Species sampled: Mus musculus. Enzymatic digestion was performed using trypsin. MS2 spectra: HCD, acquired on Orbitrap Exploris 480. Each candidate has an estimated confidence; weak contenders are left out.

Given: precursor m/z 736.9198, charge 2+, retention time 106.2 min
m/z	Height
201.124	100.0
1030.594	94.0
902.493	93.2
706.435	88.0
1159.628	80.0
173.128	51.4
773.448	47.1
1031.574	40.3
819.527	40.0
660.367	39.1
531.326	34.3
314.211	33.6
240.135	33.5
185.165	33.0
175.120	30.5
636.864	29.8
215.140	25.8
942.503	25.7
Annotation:
175.120 → y_1
531.326 → y_5
660.367 → y_6
773.448 → y_7
902.493 → y_8
1030.594 → y_9
1159.628 → y_10
636.864 → y_11++
201.124 → b_2
314.211 → b_3
942.503 → b_8
173.128 → a_2
Candidate sequences:
- SLLEKELESVGIR (secure, 99%)
Modifications: none
Formula: C64H113N17O22
Error: +0.3 ppm
Intensity explained: 72%
Bonds covered: 8 of 12
From protein: Developmentally-regulated GTP-binding protein 2 (Drg2, Q9QXB9)
Residues: 157-169
Organism: Mus musculus
Precursor neutral mass: 1471.825 Da